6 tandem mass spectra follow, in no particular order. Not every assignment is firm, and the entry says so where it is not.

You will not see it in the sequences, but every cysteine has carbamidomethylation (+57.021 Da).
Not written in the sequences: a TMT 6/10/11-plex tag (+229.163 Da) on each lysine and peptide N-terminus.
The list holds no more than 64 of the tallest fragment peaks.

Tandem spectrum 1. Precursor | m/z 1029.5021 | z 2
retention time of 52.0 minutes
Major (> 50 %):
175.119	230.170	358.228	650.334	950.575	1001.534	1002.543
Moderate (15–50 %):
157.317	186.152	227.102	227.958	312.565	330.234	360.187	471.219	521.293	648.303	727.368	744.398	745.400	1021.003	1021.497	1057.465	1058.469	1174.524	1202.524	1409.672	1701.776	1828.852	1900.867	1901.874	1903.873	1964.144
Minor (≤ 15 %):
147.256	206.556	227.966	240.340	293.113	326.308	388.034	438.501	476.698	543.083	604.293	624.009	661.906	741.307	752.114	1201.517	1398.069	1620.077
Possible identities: {"QYEYEDGSLPSGTQVR": "good, 90%"}
Theoretical neutral mass: 2056.9905 Da; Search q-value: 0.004; Measured neutral mass: 2056.990 Da; Order not shown by the fragments: Y4-D6, G7-S8, P10-V15
Assignments: tag ion 230.170, y10 isotope 1002.543, y10 1001.534, b1 358.228, y1 175.119, b3 650.334, a1 330.234, b6 isotope 1058.469, b6 1057.465, y7 744.398, y7-NH3 727.368, int(PSGTQ) 471.219, b2 521.293, b8 1201.517

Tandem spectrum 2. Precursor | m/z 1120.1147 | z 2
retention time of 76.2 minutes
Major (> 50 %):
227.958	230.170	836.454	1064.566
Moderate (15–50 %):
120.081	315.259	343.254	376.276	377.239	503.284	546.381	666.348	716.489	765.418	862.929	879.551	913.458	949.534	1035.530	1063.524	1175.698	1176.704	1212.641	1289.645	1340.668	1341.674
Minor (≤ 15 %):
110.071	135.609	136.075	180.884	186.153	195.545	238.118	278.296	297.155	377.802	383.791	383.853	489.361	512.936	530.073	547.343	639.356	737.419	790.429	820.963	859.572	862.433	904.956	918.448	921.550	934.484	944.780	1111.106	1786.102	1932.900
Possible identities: {"FGLNEGSEPQAYGIGLK at M+1": "firm, 99%"}
Theoretical neutral mass: 2237.2098 Da; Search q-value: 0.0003; From protein: Electron transfer flavoprotein-ubiquinone oxidoreductase (Etf-QO, Q7JWF1); Measured neutral mass: 2238.215 Da (M+1 peak); Order not shown by the fragments: G2-L3, N4-E5, G6-S7, P9-A11, G13-I14
Assignments: tag ion 230.170, y1 376.276, imm. F 120.081, b8 1063.524, y3 546.381, b11-H2O 1341.674, y9 isotope 1176.704, y5 716.489, y6 879.551, a8 1035.530, y9 1175.698, b1 377.239, b3 547.343, imm. Y 136.075, int(PQA) 297.155, precursor-NH3++ 1111.106, b7 934.484, b5 790.429, y2 489.361

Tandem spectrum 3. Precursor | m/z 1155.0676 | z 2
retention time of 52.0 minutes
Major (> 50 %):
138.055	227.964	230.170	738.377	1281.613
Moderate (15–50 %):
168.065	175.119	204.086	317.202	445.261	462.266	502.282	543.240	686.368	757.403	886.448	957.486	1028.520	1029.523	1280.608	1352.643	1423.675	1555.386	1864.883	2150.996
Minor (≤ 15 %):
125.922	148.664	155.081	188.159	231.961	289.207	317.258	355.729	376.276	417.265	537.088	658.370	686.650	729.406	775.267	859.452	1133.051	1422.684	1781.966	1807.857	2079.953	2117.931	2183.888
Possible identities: {"SQGPSAEAAPGATTDFETSVR at M+1": "firm, 99%"}
Theoretical neutral mass: 2307.1182 Da; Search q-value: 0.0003; From protein: Piezo-type mechanosensitive ion channel component (Piezo, M9MSG8); Measured neutral mass: 2308.121 Da (M+1 peak); Order not shown by the fragments: P4-S5, P10-D15, F16-E17, T18-V20
Assignments: y6 738.377, tag ion 230.170, y12 isotope 1281.613, b9 isotope 1029.523, b1 317.202, b8 957.486, b7 886.448, b2 445.261, b9 1028.520, b3 502.282, y1 175.119, y12 1280.608, b5 686.368, y4 462.266, b6 757.403, int(PGATTD) 543.240, y14 isotope 1423.675, a2 417.265, y14 1422.684, a5 658.370, a6 729.406, a1 289.207, int(GP) 155.081

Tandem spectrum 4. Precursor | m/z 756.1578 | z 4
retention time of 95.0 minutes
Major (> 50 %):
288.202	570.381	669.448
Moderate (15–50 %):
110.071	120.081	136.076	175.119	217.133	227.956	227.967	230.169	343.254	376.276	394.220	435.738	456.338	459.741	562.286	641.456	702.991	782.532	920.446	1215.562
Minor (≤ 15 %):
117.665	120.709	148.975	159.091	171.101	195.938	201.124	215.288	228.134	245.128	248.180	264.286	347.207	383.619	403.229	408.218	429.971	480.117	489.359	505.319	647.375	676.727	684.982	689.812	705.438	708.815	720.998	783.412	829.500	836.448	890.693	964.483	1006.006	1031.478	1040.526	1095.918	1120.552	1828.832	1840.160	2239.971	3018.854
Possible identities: {"LLNVISSGENMLKDQPFASDDIR at M+1": "fair, 70%", "LLNVISSGEN(deam)MLKDQPFASDDIR": "speculative, 15%"}
A deamidated peptide is hard to tell from a heavier isotope of the unmodified one.
From protein: Spectrin alpha chain (alpha-Spec, P13395); Measured neutral mass: 3020.602 Da (M+1 peak)
Assignments under the best match: b3 570.381, b4 669.448, y2 288.202, tag ion 230.169, imm. F 120.081, b5 782.532, y1 175.119, y8 920.446, b2 456.338, b1 343.254, a4 641.456, y3 403.229, y9-NH3 1031.478

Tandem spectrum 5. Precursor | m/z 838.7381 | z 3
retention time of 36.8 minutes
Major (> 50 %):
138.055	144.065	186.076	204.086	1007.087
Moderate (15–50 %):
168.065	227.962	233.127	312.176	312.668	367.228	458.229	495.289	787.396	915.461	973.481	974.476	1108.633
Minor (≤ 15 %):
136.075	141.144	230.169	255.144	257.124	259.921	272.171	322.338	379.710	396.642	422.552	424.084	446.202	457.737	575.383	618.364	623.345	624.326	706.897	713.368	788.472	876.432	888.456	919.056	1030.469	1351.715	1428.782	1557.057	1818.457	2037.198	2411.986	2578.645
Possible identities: {"HQQ(deam)YQQAGGAGGGAPYGQQQPR": "fair, 75%", "HQQYQ(deam)QAGGAGGGAPYGQQQPR": "speculative, 10%"}
Localization is not certain.
Measured neutral mass: 2513.192 Da
Assignments under the best match: y8 973.481, b5 915.461, b5++ 458.229, b2 495.289, b1 367.228, b3++ 312.668, b4 787.396, y2 272.171, tag ion 230.169, y6 713.368, y7 876.432, y2-NH3 255.144, b3 624.326, imm. Y 136.075

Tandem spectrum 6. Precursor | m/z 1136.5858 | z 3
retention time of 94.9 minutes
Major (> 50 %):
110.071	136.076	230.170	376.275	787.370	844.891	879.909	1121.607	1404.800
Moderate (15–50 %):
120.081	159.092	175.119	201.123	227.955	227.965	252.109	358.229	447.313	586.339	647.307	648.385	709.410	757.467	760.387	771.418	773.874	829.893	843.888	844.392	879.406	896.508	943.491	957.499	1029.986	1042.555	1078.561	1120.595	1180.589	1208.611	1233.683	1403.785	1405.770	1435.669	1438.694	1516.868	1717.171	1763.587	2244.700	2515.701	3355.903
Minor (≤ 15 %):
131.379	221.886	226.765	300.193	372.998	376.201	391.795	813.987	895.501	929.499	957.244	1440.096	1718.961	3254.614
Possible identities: {"QIDANWYEGEHNAMIGLLPASYVEIVSR at M+3": "good, 90%"}
Theoretical neutral mass: 3403.7074 Da; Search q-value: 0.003; Measured neutral mass: 3406.736 Da (M+3 peak); Order not shown by the fragments: I2-D3, A4-N5, Y7-E8, G9-E10, H11-N12, P19-S27
Assignments: imm. H 110.071, tag ion 230.170, y10 isotope 1121.607, b13++ isotope 879.909, y13 isotope 1404.800, imm. Y 136.076, b12++ 2nd isotope 844.891, y10 1120.595, imm. W 159.092, b5 771.418, b1 358.229, b3 586.339, b12++ isotope 844.392, b13++ 879.406, y1 175.119, b6 957.499, b10 1435.669, y11 1233.683, y20++ 1078.561, y14 1516.868, b12++ 843.888, int(PASYVE) 647.307, y13 1403.785, b16++ 1029.986, y16 1718.961, int(IVS) 300.193, a6 929.499

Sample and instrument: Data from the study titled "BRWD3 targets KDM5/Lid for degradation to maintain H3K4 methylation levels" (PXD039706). Derived from Drosophila melanogaster. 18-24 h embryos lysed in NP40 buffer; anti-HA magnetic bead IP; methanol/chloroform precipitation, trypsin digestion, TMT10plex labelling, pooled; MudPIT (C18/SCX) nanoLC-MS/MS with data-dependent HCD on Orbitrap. Experimental condition: material: embryos; time: 18-24 h after egg laying; extract: anti-HA immunoprecipitation; mixed conditions: BRWD3-HA IP and Oregon-R control IP, 3 replicates each. Digestion: trypsin. Spectra were recorded on Orbitrap Fusion using HCD fragmentation.